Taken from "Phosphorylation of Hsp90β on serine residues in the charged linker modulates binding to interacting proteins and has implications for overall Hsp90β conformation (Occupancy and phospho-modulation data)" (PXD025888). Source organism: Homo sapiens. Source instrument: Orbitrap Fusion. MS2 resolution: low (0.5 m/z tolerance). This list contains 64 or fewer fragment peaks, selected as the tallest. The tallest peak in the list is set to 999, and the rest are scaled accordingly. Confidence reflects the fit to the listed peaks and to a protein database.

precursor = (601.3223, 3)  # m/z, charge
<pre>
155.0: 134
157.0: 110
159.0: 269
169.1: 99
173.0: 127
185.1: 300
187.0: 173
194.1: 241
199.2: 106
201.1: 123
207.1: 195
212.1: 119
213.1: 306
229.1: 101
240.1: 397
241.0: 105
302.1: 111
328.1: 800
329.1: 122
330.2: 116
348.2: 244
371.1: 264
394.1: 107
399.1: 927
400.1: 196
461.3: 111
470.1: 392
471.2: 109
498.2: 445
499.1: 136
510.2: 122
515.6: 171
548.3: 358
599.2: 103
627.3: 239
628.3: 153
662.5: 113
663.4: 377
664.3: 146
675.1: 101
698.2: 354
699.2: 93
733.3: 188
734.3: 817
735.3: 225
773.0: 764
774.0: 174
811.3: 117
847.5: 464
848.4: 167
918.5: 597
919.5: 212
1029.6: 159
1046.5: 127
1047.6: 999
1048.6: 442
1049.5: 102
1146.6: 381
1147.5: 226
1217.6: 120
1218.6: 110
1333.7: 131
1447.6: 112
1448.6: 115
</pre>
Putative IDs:
1) GTVPDDAVEALADSLGK(+8)K(+8) (prob. 0.99)
Elemental formula: C64[13C]12H128N16[15N]4O29
Matched intensity: 53%
Protein: Calpastatin (CAST, P20810)
Residues: 427-444
Stretches of unproven order: G1-T2, G16-K17
What each peak is:
- y1, 155.0
- b2, 159.0
- b3-H2O, 240.1
- y3, 348.2
- y4, 461.3
- b5, 470.1
- b5 iso1, 471.2
- y5, 548.3
- b14-H2O^2, 662.5
- y6, 663.4
- y6 iso1, 664.3
- y7, 734.3
- y7 iso1, 735.3
- y15^2, 773.0
- y8, 847.5
- y8 iso1, 848.4
- y9, 918.5
- y9 iso1, 919.5
- y10-H2O, 1029.6
- y10, 1047.6
- y10 iso1, 1048.6
- y11, 1146.6
- y11 iso1, 1147.5
- y12, 1217.6
- y12 iso1, 1218.6
- y14, 1447.6
- y14 iso1, 1448.6